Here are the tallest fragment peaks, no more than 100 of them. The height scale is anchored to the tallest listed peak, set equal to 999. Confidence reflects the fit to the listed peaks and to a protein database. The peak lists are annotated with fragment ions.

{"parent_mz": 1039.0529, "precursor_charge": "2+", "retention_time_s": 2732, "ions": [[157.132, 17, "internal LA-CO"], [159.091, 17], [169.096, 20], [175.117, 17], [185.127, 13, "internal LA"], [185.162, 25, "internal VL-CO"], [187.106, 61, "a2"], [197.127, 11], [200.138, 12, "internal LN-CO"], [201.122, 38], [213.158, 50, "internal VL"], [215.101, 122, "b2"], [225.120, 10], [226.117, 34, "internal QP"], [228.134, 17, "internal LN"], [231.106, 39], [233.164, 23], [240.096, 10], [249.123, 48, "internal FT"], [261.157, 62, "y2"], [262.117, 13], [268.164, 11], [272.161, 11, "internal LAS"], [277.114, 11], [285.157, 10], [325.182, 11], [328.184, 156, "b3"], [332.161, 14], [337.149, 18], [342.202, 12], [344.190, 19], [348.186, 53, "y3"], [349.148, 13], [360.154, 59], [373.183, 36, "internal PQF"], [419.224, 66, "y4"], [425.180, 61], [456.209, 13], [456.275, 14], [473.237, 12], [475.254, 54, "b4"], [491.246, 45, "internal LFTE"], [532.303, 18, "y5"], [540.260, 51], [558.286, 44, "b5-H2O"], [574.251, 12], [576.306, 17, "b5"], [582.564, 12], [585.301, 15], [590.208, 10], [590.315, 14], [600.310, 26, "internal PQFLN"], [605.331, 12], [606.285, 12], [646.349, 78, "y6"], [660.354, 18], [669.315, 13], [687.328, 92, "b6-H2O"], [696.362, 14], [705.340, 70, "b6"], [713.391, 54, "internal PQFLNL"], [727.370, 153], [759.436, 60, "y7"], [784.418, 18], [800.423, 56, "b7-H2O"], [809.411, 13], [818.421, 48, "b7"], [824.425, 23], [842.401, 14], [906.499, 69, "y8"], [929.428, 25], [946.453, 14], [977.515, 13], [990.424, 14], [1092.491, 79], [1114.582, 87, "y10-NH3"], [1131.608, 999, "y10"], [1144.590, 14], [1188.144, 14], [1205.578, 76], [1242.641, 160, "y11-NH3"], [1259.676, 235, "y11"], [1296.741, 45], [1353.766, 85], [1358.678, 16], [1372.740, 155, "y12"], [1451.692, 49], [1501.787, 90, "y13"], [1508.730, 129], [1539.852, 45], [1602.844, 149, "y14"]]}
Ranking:
1. DVLFTELQPQFLNLASNK - 99%
Modifications: none
Mass error: +1.0 ppm
Explained intensity: 69%
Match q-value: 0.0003

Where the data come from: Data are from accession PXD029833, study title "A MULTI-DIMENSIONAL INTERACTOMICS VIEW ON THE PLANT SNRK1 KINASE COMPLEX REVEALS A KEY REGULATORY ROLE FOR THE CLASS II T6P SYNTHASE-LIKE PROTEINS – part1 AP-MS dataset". In terms of species, the sample is from Arabidopsis thaliana. The digest was prepared with trypsin.